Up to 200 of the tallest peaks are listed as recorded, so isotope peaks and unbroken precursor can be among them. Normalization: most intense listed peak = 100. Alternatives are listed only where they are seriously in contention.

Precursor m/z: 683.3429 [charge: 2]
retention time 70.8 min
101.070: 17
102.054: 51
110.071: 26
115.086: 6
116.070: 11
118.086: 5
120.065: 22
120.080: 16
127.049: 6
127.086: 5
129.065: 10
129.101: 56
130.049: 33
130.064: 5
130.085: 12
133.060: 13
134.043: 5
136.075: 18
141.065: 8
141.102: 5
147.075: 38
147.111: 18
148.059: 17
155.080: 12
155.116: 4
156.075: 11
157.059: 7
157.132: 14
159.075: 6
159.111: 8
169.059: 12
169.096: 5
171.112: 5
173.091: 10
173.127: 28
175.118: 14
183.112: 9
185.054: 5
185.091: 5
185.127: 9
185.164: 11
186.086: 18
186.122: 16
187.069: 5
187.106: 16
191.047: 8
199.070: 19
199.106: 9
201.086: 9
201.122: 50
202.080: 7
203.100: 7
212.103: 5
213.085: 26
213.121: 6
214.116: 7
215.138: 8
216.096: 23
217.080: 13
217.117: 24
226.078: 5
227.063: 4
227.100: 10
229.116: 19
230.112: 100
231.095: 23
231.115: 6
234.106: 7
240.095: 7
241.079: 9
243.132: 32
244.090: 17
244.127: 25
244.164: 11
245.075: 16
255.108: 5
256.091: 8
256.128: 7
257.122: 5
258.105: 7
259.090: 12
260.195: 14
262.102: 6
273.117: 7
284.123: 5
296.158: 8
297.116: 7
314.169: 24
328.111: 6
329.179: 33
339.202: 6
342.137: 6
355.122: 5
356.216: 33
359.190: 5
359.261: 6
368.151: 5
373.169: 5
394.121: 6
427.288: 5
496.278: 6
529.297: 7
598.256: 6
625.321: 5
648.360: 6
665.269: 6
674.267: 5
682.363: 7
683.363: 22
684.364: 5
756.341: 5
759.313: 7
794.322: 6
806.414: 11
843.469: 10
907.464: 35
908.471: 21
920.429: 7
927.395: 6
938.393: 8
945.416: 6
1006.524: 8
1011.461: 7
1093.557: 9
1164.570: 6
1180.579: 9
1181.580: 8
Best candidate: ANSSVTWNM[+15.9949]VLK
Match probability: 0.90
Other candidates: none close
PTMs: oxidation on M9; Molecular formula: C59H96N16O19S; Bond coverage: 8 of 11; From protein: WxL domain-containing protein (GXM18_15590, A0ABX6JDN2); Protein positions: 101-112; Organism: Blautia producta; Observed mass: 1364.671 Da; Order not fixed by the main ion series: A1-N2, W7-M9
Peak labels:
m/z 129.101: y1-18
m/z 907.464: y7
m/z 908.471: y7+i
m/z 147.111: y1
m/z 186.086: b2
m/z 260.195: y2
m/z 130.085: y1-17
m/z 169.059: b2-17
m/z 806.414: y6
m/z 843.469: y7-64
m/z 1093.557: y9
m/z 1006.524: y8
m/z 256.091: b3-17
m/z 273.117: b3
m/z 342.137: b4-18
m/z 359.261: y3
m/z 255.108: b3-18

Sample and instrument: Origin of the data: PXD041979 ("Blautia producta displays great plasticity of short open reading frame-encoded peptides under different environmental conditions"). The sample material stems from Blautia producta ATCC 27340 = DSM 2950. Proteolytic enzyme: trypsin. Fragmentation was done with HCD.